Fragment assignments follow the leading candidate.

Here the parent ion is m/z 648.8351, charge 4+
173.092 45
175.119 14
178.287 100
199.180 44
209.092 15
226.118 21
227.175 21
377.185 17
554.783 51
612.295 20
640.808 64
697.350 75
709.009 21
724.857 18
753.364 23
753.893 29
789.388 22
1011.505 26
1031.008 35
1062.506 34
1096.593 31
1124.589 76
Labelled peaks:
* 175.119 = y1
* 199.180 = a2
* 226.118 = QP internal
* 227.175 = b2
* 554.783 = y10²⁺
* 612.295 = y11²⁺
* 640.808 = y12²⁺
* 697.350 = y13²⁺
* 753.893 = y14²⁺
* 789.388 = y21³⁺
* 1062.506 = y19²⁺
Possible sequences:
* ILNKPMNM(ox)QLLGDAQPHTGGERR, probability 0.50
* ILNKPM(ox)NMQLLGDAQPHTGGERR, probability 0.40
From protein: ATP-dependent RNA helicase DeaD (deaD, Q8XA87); Protein positions: 550-572

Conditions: The material is from Escherichia coli. Conditions of this sample: run type: fraction series; strain: K12; material: affinity pull-down eluate from cell lysate; genotype: SPA-tagged yacL; treatment: anti-FLAG pull-down, bait YacL; extract: sulfo-SDA crosslinked tryptic peptides, peptide size exclusion fraction; fraction: SEC fraction 08. The protease used was trypsin. Measurements were performed with Orbitrap Fusion Lumos as the instrument.